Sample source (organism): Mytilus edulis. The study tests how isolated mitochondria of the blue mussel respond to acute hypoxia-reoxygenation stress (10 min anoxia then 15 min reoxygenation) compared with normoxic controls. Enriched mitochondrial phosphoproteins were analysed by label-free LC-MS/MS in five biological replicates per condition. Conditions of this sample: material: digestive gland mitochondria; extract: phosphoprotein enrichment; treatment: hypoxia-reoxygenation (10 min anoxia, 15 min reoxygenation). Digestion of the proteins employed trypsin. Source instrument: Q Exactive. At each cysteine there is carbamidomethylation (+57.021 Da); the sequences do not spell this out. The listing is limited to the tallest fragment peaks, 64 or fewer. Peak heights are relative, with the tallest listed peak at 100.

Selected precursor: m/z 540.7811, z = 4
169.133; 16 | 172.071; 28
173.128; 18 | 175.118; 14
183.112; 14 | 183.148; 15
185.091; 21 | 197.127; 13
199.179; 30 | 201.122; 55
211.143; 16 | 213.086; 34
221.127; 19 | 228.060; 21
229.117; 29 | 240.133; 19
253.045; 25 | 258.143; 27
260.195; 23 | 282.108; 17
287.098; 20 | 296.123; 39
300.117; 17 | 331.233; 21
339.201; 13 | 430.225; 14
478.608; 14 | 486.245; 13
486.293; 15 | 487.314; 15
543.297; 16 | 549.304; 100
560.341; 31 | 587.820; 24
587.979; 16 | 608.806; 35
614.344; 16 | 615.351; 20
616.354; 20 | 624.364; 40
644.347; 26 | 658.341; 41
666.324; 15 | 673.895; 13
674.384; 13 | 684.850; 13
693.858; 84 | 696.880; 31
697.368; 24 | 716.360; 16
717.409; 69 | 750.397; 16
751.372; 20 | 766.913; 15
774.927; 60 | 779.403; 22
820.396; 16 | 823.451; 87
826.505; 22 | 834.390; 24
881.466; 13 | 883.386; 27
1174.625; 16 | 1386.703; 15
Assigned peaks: y2 = 260.195, y3 = 331.233, y5 = 487.314, y8 = 826.505, y10^2 = 560.341, y11^2 = 624.364, y12^2 = 673.895, y13^2 = 717.409, y13^3 = 478.608, y14^2 = 774.927, y15^2 = 823.451, y15^3 = 549.304, b2 = 172.071, b3 = 287.098, y11-H2O^2 = 615.351, int PDS-H2O = 282.108, int PDS = 300.117
First choice: NGDLDPDSVQHRPLEGVAIK
Match confidence: 99%
Error: -0.8 ppm | Explained intensity: 36% | Bonds covered: 12 of 19 | Neutral mass: 2159.095 Da | Stretches of unproven order: N1-G2, L4-D5, H11-R12, P13-E15, G16-V17, I19-K20